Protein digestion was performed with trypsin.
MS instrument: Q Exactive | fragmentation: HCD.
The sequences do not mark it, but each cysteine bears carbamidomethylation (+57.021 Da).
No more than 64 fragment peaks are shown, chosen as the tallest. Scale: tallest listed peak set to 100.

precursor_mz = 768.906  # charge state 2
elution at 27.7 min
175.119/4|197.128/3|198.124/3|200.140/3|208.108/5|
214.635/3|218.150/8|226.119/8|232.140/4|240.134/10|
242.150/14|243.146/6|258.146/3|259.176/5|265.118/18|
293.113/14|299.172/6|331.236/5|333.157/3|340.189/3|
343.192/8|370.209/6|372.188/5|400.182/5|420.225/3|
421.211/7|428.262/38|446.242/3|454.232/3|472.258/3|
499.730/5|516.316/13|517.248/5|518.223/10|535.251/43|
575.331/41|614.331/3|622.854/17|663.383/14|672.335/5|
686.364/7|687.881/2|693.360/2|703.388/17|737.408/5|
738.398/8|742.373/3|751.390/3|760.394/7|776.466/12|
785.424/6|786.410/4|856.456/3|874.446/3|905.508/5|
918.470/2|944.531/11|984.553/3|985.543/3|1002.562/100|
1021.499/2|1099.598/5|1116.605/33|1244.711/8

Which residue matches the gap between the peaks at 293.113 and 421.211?
The spacing of 128.098 matches lysine (K), whose residue mass is 128.095.

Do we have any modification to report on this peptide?
No reportable modification.

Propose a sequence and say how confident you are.
* YEKNPELFGQLAK, probability 99%

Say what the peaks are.
y2 218.15; y3 331.24; y5 516.32; y6 663.38; y7 776.47; y8 905.51; y9 1002.56; y10 1116.61; y11 1244.71; y11^2+ 622.85; b2 293.11; b3 421.21; b4 535.25; b8 1021.50; y2-H2O 200.14; y9-H2O 984.55; y9-NH3 985.54; b4-NH3 518.22; a2 265.12; prec-NH3^2+ 760.39; EK-H2O internal 240.13; QL internal 242.15; KN internal 243.15; EK internal 258.15; GQL internal 299.17; FGQ internal 333.16; PEL internal 340.19; GQLA internal 370.21; EKN internal 372.19; LFGQ internal 446.24; NPEL internal 454.23; PELFGQ internal 672.34

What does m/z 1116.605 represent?
The peak at m/z 1116.605 comes from y10, that is, the last 10 residues (NPELFGQLAK), charge 1+.

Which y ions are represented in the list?
y2, y3, y5, y6, y7, y8, y9, y10 and y11.